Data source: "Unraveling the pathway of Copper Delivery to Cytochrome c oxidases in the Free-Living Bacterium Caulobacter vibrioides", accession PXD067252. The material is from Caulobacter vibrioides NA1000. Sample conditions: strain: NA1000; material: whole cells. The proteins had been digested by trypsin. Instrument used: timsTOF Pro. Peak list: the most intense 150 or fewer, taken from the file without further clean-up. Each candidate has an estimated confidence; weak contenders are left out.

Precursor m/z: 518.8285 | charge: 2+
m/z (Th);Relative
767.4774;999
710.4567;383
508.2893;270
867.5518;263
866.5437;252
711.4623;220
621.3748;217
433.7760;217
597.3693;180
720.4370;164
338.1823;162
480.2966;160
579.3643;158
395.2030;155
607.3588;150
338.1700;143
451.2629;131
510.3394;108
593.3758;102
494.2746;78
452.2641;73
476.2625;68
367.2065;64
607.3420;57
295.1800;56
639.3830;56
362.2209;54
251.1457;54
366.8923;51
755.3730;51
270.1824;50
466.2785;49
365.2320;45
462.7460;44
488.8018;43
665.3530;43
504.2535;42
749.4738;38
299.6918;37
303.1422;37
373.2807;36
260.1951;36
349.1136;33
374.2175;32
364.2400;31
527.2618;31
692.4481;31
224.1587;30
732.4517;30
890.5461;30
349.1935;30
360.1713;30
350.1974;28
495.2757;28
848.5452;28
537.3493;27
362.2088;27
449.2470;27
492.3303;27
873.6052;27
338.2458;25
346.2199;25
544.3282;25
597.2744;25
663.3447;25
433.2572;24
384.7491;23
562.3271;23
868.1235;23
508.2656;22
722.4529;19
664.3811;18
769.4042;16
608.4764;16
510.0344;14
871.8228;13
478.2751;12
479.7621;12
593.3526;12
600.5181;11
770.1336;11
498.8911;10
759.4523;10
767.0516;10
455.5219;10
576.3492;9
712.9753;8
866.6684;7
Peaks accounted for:
- y2 +LK, 260.20
- y3 +L, 373.28
- y4 +H, 510.34
- y5 +S, 597.37
- y6 +L, 710.46
- y7 +G, 767.48
- y8 +V, 866.54
- y8^2, 433.78
- b3 +AVV, 270.18
- b7, 664.38
- b9 +LL, 890.55
- y4-H2O, 492.33
- y5-H2O, 579.36
- y6-H2O, 692.45
- y7-H2O, 749.47
- b8-H2O, 759.45
- int. LSH, 338.18
- int. GLSH, 395.20
- int. LSHL, 451.26
- int. LSHL+i, 452.26
- y6+i, 711.46
- y8+i, 867.55
First choice: AVVGLSHLLK
Estimated probability: 99%
Modified residues: none
Molecular formula: C48H85N13O12
Theoretical neutral mass: 1035.6441 Da
Precursor error: -1.6 ppm
Intensity explained: 54%
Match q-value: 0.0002
Species: Caulobacter vibrioides
Precursor neutral mass: 1035.642 Da
Order taken from the database: A1-V2